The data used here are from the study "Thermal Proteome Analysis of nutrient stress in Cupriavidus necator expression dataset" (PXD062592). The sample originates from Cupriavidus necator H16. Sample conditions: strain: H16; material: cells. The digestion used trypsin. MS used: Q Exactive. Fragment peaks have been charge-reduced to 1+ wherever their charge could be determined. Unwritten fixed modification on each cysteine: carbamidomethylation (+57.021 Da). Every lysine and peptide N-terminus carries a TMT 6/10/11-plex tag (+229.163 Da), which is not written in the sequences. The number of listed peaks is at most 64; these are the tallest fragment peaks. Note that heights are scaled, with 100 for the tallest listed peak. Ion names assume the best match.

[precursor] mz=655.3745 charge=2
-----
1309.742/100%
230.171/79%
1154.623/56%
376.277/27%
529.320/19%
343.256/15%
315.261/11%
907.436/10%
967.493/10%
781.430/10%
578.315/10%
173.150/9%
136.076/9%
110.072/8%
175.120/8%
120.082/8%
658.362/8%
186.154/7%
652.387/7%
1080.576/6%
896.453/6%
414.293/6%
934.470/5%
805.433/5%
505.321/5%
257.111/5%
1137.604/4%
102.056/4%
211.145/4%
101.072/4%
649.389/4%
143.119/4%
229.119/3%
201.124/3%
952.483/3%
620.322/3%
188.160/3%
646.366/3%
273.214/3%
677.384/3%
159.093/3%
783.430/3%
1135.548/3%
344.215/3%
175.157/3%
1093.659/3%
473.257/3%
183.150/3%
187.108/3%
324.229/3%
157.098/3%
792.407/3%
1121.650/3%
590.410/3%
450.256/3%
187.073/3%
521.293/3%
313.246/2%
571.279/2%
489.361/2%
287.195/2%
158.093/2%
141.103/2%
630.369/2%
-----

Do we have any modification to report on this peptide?
No reportable modification.

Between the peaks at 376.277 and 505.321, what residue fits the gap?
A residue mass of 129.043, that of glutamate (E), matches the observed gap of 129.044.

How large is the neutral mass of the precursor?
1308.734 Da; that is (m/z − 1.00728) times 2.

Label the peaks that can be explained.
y1 376.28, y2 505.32, y3 652.39, y4 781.43, y5 896.45, y6 967.49, b1 343.26, b2 414.29, b3 529.32, b4 658.36, b5 805.43, b6 934.47, a1 315.26, a4 630.37, p-H2O++ 646.37, p 1309.74, E immonium 102.06, F immonium 120.08, tag ion 230.17

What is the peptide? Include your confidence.
LADEFEK
ID confidence: 0.99